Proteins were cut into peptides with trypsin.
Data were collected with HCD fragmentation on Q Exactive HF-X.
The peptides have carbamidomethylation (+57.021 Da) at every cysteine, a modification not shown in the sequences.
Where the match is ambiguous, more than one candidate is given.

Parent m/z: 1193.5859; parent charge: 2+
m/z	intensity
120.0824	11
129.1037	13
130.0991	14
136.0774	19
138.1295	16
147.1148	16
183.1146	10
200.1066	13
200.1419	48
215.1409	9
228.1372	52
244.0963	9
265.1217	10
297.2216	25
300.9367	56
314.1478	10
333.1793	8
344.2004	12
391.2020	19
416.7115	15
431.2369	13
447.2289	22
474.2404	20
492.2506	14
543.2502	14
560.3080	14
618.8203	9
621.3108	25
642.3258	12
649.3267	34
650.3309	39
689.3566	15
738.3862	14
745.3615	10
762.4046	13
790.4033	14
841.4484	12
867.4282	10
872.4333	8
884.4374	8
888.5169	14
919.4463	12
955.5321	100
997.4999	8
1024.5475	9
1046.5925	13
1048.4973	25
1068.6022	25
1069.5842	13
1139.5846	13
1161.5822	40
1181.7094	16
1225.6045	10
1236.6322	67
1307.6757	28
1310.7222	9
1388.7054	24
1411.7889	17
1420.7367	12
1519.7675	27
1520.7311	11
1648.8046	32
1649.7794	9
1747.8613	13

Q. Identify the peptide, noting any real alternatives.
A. NIYTFVEMNILEETELNGEK, 90%

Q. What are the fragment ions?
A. imm F (120.0824) | y1-H2O (129.1037) | imm Y (136.0774) | y1 (147.1148) | a2 (200.1419) | b2 (228.1372) | y3 (333.1793) | b3 (391.2020) | y4 (447.2289) | b4-H2O (474.2404) | b4 (492.2506) | y5 (560.3080) | b5-H2O (621.3108) | y6 (689.3566) | b6 (738.3862) | y7 (790.4033) | b7 (867.4282) | y8 (919.4463) | y9 (1048.4973) | y10 (1161.5822) | b10 (1225.6045) | y12 (1388.7054) | y13 (1519.7675) | y14 (1648.8046) | y15 (1747.8613)

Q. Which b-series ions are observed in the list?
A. b2, b3, b4, b6, b7 and b10.

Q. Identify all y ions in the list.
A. y1, y3, y4, y5, y6, y7, y8, y9, y10, y12, y13, y14 and y15.

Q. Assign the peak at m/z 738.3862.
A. The annotation at m/z 738.3862 is b6, which stands for the first 6 residues (NIYTFV), charge 1+.

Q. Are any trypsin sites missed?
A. Zero missed sites.